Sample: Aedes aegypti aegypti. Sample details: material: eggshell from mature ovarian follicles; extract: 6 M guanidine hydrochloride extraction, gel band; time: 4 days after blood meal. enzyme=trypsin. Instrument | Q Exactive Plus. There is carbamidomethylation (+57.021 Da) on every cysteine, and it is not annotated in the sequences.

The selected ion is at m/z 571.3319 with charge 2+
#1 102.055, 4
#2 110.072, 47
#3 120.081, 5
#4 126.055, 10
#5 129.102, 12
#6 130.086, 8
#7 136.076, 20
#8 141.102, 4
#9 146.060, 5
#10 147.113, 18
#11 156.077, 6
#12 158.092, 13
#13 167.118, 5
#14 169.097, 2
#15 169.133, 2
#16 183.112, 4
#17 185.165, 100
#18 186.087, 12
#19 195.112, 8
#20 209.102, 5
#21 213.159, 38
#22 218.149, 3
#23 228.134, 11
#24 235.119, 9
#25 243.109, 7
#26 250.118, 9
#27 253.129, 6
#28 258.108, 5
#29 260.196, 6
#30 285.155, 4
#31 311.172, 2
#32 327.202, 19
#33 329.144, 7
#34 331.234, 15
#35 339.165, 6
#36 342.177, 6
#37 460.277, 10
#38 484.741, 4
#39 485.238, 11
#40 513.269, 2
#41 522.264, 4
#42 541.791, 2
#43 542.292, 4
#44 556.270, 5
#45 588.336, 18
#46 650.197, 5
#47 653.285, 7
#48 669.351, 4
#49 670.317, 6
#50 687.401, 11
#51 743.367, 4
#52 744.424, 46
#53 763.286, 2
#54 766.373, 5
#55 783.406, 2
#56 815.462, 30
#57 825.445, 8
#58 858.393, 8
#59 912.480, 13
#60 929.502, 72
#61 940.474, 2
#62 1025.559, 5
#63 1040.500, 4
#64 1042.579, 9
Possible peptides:
  VLNAGVQEAIK	almost certain, 99%
PTMs: none
Calculated monoisotopic mass: 1140.6503 Da
Share of listed intensity explained: 67%
Bond coverage: 10 of 10
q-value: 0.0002
Observed mass: 1140.649 Da
Order taken from the database: none
Matched peaks: imm E at 102.055, y1-H2O at 129.102, y1-NH3 at 130.086, y1 at 147.113, int. NA-CO at 158.092, a2 at 185.165, int. NA at 186.087, b2 at 213.159, int. LN at 228.134, int. NAG at 243.109, int. QE at 258.108, y2 at 260.196, int. GVQ at 285.155, b3 at 327.202, int. QEA at 329.144, y3 at 331.234, int. NAGV at 342.177, y4 at 460.277, y5 at 588.336, y6 at 687.401, y7 at 744.424, y8 at 815.462, y9-NH3 at 912.480, y9 at 929.502, y10-NH3 at 1025.559, y10 at 1042.579